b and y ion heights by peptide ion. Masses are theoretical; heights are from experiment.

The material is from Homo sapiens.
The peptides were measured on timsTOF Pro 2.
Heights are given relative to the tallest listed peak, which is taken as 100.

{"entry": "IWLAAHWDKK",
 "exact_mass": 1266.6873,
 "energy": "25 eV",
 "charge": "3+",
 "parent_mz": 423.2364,
 "ms2": [[484.769, 100, "y8++"], [300.171, 86, "b2+"], [855.447, 79, "y7+"], [993.494, 78, "b8+"], [968.531, 73, "y8+"], [713.373, 64, "y5+"], [784.410, 61, "y6+"], [576.314, 49, "y4+"], [577.809, 41, "y9++"]]}

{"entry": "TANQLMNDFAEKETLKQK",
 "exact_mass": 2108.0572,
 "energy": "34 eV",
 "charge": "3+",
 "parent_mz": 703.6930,
 "ms2": [[847.943, 100, "y14++"], [415.194, 84, "b4+"], [528.278, 80, "b5+"], [437.771, 79, "y7++"], [668.859, 72, "y11++"], [791.401, 72, "y13++"], [968.993, 68, "y16++"], [309.203, 65, "y5++"], [502.293, 60, "y8++"], [611.346, 59, "y10++"], [725.880, 59, "y12++"], [911.972, 59, "y15++"], [617.398, 54, "y5+"], [746.441, 43, "y6+"], [287.135, 42, "b3+"], [1106.494, 35, "b10+"], [888.388, 33, "b8+"], [1450.754, 33, "y12+"], [1003.578, 31, "y8+"], [1336.711, 28, "y11+"], [659.318, 27, "b6+"], [1004.512, 26, "y17++"], [1074.615, 25, "y9+"], [1593.721, 21, "b14+"], [403.266, 5, "y3+"]]}

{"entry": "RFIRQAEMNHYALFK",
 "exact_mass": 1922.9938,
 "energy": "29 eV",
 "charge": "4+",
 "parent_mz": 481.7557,
 "ms2": [[573.795, 100, "b9++"], [478.302, 52, "y4+"], [451.254, 45, "b7++"], [642.325, 40, "b10++"], [641.366, 35, "y5+"], [778.425, 34, "y6+"], [884.454, 30, "y14++"], [386.732, 29, "b6++"], [772.458, 29, "b6+"], [516.774, 25, "b8++"], [1032.541, 19, "b8+"], [294.181, 14, "y2+"], [1146.584, 12, "b9+"], [901.500, 3, "b7+"]]}

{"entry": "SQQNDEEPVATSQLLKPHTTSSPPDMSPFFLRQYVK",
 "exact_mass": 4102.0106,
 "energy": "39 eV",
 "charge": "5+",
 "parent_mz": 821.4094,
 "ms2": [[814.419, 100, "y13++"], [1052.519, 74, "b19++"], [537.303, 67, "y4+"], [862.945, 48, "y14++"], [216.098, 48, "b2+"], [599.343, 44, "y9++"], [708.379, 43, "y11++"], [1001.995, 42, "b18++"], [928.364, 41, "b8+"], [1168.081, 40, "y20++"], [1000.501, 38, "y17++"], [1098.470, 37, "b10+"], [1190.075, 37, "b22++"], [1530.777, 37, "y12+"], [1284.710, 36, "y10+"], [831.312, 29, "b7+"], [1197.678, 23, "y9+"], [458.199, 21, "b4+"], [949.977, 17, "y16++"], [1027.433, 17, "b9+"], [1146.559, 16, "b21++"], [573.226, 5, "b5+"]]}

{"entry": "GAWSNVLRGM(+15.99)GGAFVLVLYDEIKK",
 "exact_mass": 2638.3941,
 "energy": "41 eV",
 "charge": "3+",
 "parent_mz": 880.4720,
 "ms2": [[610.368, 100, "y10++"], [1126.562, 96, "b21++"], [544.769, 94, "b10++"], [632.361, 93, "y5+"], [1007.577, 92, "y8+"], [866.454, 83, "b17++"], [1120.661, 83, "y9+"], [760.377, 82, "b15++"], [710.843, 81, "b14++"], [1004.527, 81, "b19++"], [637.309, 78, "b13++"], [504.292, 77, "y8++"], [795.425, 77, "y6+"], [719.421, 73, "y12++"], [615.289, 71, "b6+"], [471.251, 70, "b9++"], [816.919, 68, "b16++"], [1551.878, 65, "y14+"], [1256.175, 62, "y22++"], [908.509, 60, "y7+"], [402.177, 59, "b4+"], [1163.135, 58, "y21++"], [1062.598, 58, "y19++"], [1219.730, 53, "y10+"], [1273.611, 53, "b13+"], [315.145, 51, "b3+"], [1088.531, 51, "b10+"], [884.474, 47, "b8+"], [922.996, 47, "b18++"], [601.790, 47, "b12++"], [1119.619, 45, "y20++"], [1366.798, 31, "y11+"], [560.834, 18, "y9++"], [1437.835, 9, "y12+"]]}

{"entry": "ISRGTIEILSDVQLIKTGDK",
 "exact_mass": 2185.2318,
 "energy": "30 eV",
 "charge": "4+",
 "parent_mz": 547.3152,
 "ms2": [[757.420, 100, "b7+"], [515.294, 80, "b5+"], [658.875, 80, "y12++"], [870.504, 62, "b8+"], [258.150, 49, "b5++"], [602.333, 49, "y11++"], [451.769, 40, "y8++"], [420.209, 39, "y4+"], [435.756, 37, "b8++"], [715.417, 33, "y13++"], [628.378, 32, "b6+"], [319.161, 30, "y3+"], [779.938, 30, "y14++"], [661.388, 28, "y6+"], [593.327, 27, "b11++"], [558.817, 24, "y10++"], [902.531, 24, "y8+"], [379.214, 23, "b7++"], [774.472, 22, "y7+"], [1001.599, 21, "y9+"], [501.303, 19, "y9++"], [1316.742, 19, "y12+"], [357.224, 18, "b3+"], [915.515, 18, "y17++"], [1203.658, 14, "y11+"], [1116.626, 12, "y10+"], [548.304, 11, "y5+"]]}

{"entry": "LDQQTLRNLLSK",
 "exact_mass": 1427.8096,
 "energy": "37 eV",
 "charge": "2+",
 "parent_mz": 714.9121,
 "ms2": [[347.229, 100, "y3+"], [944.589, 73, "y8+"], [460.313, 68, "y4+"], [234.145, 57, "y2+"], [1195.679, 57, "b10+"], [969.511, 55, "b8+"], [730.457, 54, "y6+"], [843.541, 49, "y7+"], [699.367, 48, "b6+"], [1072.647, 38, "y9+"], [1315.733, 37, "y11+"], [1282.711, 28, "b11+"], [1082.595, 8, "b9+"]]}

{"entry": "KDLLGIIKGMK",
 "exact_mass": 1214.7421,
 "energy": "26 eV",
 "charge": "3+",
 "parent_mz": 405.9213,
 "ms2": [[288.681, 100, "y5++"], [278.153, 66, "y2+"], [544.331, 61, "y10++"], [746.459, 58, "y7+"], [463.270, 56, "y4+"], [470.297, 51, "b4+"], [576.354, 47, "y5+"], [244.129, 45, "b2+"], [335.175, 44, "y3+"], [938.603, 43, "b9+"], [640.403, 31, "b6+"], [859.543, 23, "y8+"], [527.319, 5, "b5+"]]}

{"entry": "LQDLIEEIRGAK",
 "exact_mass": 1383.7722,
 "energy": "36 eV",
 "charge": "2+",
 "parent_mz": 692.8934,
 "ms2": [[673.399, 100, "y6+"], [357.177, 75, "b3+"], [915.526, 71, "y8+"], [242.150, 66, "b2+"], [1143.637, 60, "y10+"], [431.272, 57, "y4+"], [544.357, 53, "y5+"], [802.442, 51, "y7+"], [470.261, 48, "b4+"], [1271.695, 34, "y11+"], [1028.610, 27, "y9+"]]}

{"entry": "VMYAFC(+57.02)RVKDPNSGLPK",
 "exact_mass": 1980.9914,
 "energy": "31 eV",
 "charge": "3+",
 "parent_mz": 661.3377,
 "ms2": [[876.448, 100, "y15++"], [712.399, 56, "y7+"], [759.398, 49, "y13++"], [741.355, 35, "b12++"], [813.382, 34, "b14++"], [794.917, 33, "y14++"], [478.264, 31, "y9++"], [869.924, 28, "b15++"], [244.166, 28, "y2+"], [615.346, 27, "y6+"], [685.864, 26, "y12++"], [941.969, 26, "y16++"], [394.180, 26, "b3+"], [955.521, 24, "y9+"], [612.285, 21, "b5+"], [635.807, 20, "b10++"], [827.426, 20, "y8+"], [1054.589, 17, "y10+"], [1625.756, 17, "b14+"], [356.703, 17, "y7++"], [772.316, 16, "b6+"], [1270.607, 15, "b10+"], [501.303, 13, "y5+"], [231.116, 9, "b2+"], [928.417, 9, "b7+"]]}

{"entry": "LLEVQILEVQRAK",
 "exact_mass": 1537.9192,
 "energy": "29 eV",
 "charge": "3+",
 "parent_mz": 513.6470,
 "ms2": [[583.345, 100, "b5+"], [713.425, 90, "y12++"], [656.883, 71, "y11++"], [356.218, 63, "b3+"], [730.421, 63, "y6+"], [592.362, 61, "y10++"], [374.251, 43, "y3+"], [696.429, 36, "b6+"], [843.505, 30, "y7+"], [956.589, 7, "y8+"]]}

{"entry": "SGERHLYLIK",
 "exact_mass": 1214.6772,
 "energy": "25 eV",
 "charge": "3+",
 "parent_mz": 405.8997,
 "ms2": [[567.263, 100, "b5+"], [422.209, 78, "b7++"], [680.347, 76, "b6+"], [260.197, 57, "y2+"], [535.293, 56, "b9++"], [536.344, 51, "y4+"], [843.411, 47, "b7+"], [956.495, 47, "b8+"], [649.428, 43, "y5+"], [564.830, 41, "y9++"], [786.487, 40, "y6+"], [478.751, 39, "b8++"], [373.281, 35, "y3+"], [430.204, 27, "b4+"], [340.677, 16, "b6++"]]}

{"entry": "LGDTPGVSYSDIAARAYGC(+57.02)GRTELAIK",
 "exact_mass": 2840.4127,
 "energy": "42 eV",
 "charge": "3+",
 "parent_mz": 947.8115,
 "ms2": [[1101.552, 100, "y20++"], [552.795, 99, "y10++"], [897.936, 94, "b18++"], [1179.597, 82, "y22++"], [484.240, 80, "b5+"], [286.140, 72, "b3+"], [1228.124, 66, "y23++"], [387.187, 65, "b4+"], [932.989, 56, "y17++"], [1278.647, 52, "y24++"], [444.318, 50, "y4+"], [1104.583, 28, "y10+"], [640.330, 17, "b7+"]]}